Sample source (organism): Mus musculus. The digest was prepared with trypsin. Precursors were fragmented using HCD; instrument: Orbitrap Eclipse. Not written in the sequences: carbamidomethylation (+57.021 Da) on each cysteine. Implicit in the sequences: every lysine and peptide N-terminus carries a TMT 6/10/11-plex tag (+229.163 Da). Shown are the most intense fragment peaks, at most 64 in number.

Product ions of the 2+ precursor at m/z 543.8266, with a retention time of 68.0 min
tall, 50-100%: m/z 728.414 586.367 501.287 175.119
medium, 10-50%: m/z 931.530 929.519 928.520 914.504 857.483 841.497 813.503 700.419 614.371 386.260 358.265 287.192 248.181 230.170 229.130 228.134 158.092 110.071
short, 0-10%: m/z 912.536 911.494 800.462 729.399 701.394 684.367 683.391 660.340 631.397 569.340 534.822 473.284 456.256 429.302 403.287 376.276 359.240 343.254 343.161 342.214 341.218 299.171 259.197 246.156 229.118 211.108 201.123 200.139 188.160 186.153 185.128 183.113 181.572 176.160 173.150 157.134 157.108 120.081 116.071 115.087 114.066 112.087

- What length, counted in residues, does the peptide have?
  The peptide has 8 residues.

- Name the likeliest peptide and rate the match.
  GVDLNLAR 0.99

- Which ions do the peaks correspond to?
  {"y1": 175.12, "y2": 246.16, "y3": 359.24, "y4": 473.28, "y5": 586.37, "y6": 701.39, "y7": 800.46, "b1": 287.19, "b2": 386.26, "b3": 501.29, "b4": 614.37, "b5": 728.41, "b6": 841.50, "b7": 912.54, "y1-H2O": 157.11, "y1-NH3": 158.09, "y2-NH3": 229.13, "y3-NH3": 342.21, "y4-NH3": 456.26, "y5-NH3": 569.34, "y6-NH3": 684.37, "a1": 259.20, "a2": 358.27, "a5": 700.42, "a6": 813.50, "p-H2O++": 534.82, "int(LA-CO)": 157.13, "int(LA)": 185.13, "int(LN-CO)": 200.14, "int(DL-CO)": 201.12, "int(LN)": 228.13, "int(DL)": 229.12, "int(NLA)": 299.17, "int(LNL)": 341.22, "int(DLN)": 343.16, "R-NH3 immonium": 112.09, "tag ion": 230.17}